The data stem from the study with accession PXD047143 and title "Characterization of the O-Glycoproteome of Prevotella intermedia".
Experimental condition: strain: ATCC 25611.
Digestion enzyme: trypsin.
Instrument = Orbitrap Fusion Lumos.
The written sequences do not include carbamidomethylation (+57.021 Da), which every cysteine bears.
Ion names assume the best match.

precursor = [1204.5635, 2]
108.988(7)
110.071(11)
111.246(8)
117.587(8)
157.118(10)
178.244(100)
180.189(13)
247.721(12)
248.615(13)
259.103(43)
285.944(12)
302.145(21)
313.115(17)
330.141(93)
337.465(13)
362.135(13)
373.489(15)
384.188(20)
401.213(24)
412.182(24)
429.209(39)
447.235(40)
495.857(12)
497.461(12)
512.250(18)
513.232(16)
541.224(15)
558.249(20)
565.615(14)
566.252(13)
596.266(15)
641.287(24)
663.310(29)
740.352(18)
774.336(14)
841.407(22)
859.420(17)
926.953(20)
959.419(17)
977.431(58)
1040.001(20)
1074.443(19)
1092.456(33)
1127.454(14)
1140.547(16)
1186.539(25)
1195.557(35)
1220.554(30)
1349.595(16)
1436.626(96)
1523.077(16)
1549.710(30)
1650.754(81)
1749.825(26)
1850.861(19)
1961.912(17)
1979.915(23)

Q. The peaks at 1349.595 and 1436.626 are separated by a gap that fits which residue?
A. The two peaks differ by 87.031; this matches serine (S), residue mass 87.032.

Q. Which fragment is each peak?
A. 110.07 imm. H | 259.10 b3 | 302.15 a4 | 313.12 b4-NH3 | 330.14 b4 | 401.21 a5 | 412.18 b5-NH3 | 429.21 b5 | 447.24 y3 | 541.22 b6-NH3 | 558.25 b6 | 641.29 b7-H2O | 663.31 y5 | 740.35 b8-H2O | 774.34 y6-H2O | 841.41 b9-H2O | 859.42 b9 | 959.42 y8-H2O | 977.43 y8 | 1040.00 y18++ | 1074.44 y9-H2O | 1092.46 y9 | 1195.56 precursor-H2O++ | 1220.55 y10 | 1349.60 y11 | 1436.63 y12 | 1549.71 y13 | 1650.75 y14 | 1749.83 y15 | 1850.86 y16 | 1979.92 y17

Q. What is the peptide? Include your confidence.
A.
#1 SGNAVETVTISEKDGQETDHYK | 99%

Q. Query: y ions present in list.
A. y3, y5, y8, y9, y10, y11, y12, y13, y14, y15, y16, y17 and y18.

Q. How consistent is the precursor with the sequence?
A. A theoretical m/z of 1204.5642 puts the error at -0.6 ppm.

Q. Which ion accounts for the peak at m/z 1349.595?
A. m/z 1349.595 is identified as y11, representing the last 11 residues (EKDGQETDHYK), charge 1+.

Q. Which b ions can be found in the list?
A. b3, b4, b5, b6 and b9.